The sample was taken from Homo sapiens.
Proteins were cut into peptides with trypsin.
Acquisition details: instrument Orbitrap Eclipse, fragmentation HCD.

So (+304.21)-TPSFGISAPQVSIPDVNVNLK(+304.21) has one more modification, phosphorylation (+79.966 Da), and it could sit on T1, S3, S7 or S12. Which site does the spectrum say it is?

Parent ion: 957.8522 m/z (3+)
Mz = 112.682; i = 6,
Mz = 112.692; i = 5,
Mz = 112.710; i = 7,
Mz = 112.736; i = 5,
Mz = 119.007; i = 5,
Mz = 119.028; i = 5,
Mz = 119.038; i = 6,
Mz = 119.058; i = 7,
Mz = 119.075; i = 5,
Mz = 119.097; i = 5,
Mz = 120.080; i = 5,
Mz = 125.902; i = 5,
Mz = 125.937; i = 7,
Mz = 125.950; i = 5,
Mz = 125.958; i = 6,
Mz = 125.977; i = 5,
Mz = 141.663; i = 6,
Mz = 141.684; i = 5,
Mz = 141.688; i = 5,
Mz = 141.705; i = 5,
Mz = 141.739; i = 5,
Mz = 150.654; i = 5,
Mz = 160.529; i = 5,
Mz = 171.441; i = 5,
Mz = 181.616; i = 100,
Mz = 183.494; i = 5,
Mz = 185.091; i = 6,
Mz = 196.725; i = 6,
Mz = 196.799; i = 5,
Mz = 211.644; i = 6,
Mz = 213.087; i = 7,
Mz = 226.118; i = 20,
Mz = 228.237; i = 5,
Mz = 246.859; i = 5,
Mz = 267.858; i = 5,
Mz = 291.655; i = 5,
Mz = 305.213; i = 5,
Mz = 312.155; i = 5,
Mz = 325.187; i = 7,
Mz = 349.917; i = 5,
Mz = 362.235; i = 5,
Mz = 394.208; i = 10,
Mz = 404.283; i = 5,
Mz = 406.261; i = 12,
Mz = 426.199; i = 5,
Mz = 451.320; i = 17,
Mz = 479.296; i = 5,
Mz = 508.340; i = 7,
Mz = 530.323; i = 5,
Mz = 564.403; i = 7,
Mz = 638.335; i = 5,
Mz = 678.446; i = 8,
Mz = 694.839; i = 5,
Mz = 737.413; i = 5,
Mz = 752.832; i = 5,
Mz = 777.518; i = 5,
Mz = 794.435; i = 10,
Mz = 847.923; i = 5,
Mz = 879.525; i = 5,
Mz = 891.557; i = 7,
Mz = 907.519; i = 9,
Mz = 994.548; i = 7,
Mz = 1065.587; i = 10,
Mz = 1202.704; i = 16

It sits on S12: (+304.21)-TPSFGISAPQVS(+79.97)IPDVNVNLK(+304.21). Supporting ion data: b7 at 994.548 and b8 at 1065.587. Fit: S12, not S7. The signal assigned to b5 at 794.435, b6 at 907.519 and b8 at 1065.587 is compatible with S12 and not with S3. Placement on S12 fits b1 at 406.261, b5 at 794.435 and b8 at 1065.587; placement on T1 does not.

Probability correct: 0.98
What each peak is: 120.080 -> Imm-F | 305.213 -> intact tag | 312.155 -> int. PDV | 325.187 -> int. PQV | 406.261 -> b1 | 426.199 -> int. PDVN | 451.320 -> y1 | 564.403 -> y2 | 678.446 -> y3 | 737.413 -> b4 | 777.518 -> y4 | 794.435 -> b5 | 879.525 -> a6 | 891.557 -> y5 | 907.519 -> b6 | 994.548 -> b7 | 1065.587 -> b8 | 1202.704 -> y8